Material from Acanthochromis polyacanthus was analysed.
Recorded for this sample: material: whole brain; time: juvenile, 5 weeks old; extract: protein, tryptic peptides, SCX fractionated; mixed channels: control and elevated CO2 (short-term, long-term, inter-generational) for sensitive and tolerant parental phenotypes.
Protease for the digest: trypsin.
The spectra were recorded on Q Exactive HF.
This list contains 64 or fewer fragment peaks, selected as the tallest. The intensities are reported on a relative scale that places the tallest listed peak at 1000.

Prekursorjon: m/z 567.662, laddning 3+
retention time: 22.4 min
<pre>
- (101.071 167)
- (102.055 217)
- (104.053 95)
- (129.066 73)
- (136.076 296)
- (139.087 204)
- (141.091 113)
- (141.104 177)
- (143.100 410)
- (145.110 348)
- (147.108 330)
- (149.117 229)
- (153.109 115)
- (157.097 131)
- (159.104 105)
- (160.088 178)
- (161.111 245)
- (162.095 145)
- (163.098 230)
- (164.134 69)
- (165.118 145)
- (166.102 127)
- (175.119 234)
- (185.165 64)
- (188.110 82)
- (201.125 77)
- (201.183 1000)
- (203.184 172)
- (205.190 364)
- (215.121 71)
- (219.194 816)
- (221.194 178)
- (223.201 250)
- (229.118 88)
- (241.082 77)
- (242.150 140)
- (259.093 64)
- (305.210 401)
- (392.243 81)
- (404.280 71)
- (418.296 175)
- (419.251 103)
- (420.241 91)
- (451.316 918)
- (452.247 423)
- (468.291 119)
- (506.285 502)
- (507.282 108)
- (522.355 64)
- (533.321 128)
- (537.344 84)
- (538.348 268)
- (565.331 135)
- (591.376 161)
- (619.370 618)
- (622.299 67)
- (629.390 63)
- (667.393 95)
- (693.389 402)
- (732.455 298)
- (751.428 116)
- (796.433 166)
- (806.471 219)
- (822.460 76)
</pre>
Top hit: [iTRAQ8plex]-M[Oxidation]LQLVEESK[iTRAQ8plex]
Probability correct: 99%
PTMs: an iTRAQ 8-plex tag on the N-terminus, oxidation on M1 and an iTRAQ 8-plex tag on K9
Molecular formula: C60[13C]14H129N17[15N]2O23S
Theoretical neutral mass: 1699.9640 Da
Matched intensity: 26%
Cleavages seen: 8 of 8
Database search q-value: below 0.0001
Observed mass: 1699.964 Da
Order not shown by the fragments: none
Peak labels:
101.07: Imm-Q
102.06: Imm-E
104.05: Imm-M
305.21: intact tag
451.32: y1
452.25: b1
538.35: y2
565.33: b2
629.39: b3-CH4SO
667.39: y3
693.39: b3
796.43: y4
806.47: b4